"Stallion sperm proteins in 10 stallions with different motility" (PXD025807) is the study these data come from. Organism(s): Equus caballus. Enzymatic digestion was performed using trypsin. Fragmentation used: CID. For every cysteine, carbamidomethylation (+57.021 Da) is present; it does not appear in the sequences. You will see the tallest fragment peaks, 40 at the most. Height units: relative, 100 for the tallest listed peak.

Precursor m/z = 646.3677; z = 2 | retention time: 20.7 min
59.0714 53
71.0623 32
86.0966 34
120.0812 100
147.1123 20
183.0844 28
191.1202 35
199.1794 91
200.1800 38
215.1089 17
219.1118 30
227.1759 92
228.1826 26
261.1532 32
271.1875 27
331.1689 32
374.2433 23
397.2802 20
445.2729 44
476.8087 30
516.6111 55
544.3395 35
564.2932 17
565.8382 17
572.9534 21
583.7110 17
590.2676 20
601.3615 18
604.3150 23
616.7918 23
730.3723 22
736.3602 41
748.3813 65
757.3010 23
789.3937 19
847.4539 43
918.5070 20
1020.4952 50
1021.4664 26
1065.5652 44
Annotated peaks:
147.11: y1+ +K
748.38: y7+
847.45: y8+ +V
918.51: y9+ +A
1065.57: y10+ +F
227.18: b2+ +II
374.24: b3+ +F
445.27: b4+ +A
544.34: b5+ +V
601.36: b6+ +G
730.37: y7-H2O+
199.18: a2+
219.11: int. FA
86.10: imm L/I
120.08: imm F
Best candidate: IIFAVGSDQTLK
Reliability: confident, 99%
Also possible: n/a
PTMs: none; Formula: C59H98N14O18; Precursor mass error: +1.9 ppm; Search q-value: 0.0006; Protein: Cilia- and flagella-associated protein 57 (CFAP57, F6TVM2); Protein positions: 568-579; Observed mass: 1290.721 Da